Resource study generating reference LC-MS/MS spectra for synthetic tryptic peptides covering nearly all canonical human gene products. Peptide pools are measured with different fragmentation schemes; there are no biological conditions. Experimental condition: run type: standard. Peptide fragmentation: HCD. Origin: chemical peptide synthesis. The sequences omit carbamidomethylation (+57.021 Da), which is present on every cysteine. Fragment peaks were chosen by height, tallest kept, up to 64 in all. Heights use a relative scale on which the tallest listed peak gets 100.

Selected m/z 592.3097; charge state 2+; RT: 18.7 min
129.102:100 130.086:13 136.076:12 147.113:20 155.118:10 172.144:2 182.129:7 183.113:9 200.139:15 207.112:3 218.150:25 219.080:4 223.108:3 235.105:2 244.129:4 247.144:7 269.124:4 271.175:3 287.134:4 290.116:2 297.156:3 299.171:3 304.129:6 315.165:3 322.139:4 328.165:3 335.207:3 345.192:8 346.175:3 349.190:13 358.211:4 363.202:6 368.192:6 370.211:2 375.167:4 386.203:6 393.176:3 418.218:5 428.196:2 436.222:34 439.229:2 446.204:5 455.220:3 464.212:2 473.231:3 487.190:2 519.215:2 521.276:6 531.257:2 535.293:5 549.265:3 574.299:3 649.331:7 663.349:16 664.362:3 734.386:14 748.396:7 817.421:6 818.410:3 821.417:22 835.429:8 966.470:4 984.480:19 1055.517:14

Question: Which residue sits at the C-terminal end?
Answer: K, that is, lysine.

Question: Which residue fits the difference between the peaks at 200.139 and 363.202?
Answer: The gap is 163.063, which matches tyrosine (Y), residue mass 163.063.

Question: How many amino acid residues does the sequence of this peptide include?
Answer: It contains 12 residues.

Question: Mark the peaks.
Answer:
129.102  y1-H2O+
436.222  y4+
218.150  y2+
821.417  y9+
147.113  y1+
984.480  y10+
663.349  y7+
200.139  b2+
1055.517  y11+
734.386  y8+
349.190  y3+
130.086  y1-NH3+
136.076  immonium Y
183.113  b2-NH3+
345.192  b3-H2O+
835.429  b9+
649.331  b7+
182.129  b2-H2O+
748.396  b8+
521.276  b5+
817.421  b9-H2O+
363.202  b3+
304.129  int. AYS-H2O
418.218  b9++
535.293  y5+
375.167  int. GVSM
322.139  int. AYS
287.134  int. SAAG
966.470  b10+
219.080  int. SM
244.129  int. GVS
393.176  int. AYSA
207.112  int. AY-CO
299.171  int. AAGV
335.207  a3+
818.410  b9-NH3+
315.165  int. AGVS
346.175  b3-NH3+
574.299  b6-H2O+
290.116  int. SMA
235.105  int. AY
172.144  a2+

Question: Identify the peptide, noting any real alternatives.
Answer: KAYSAAGVSMAK
Assignment confidence: 99%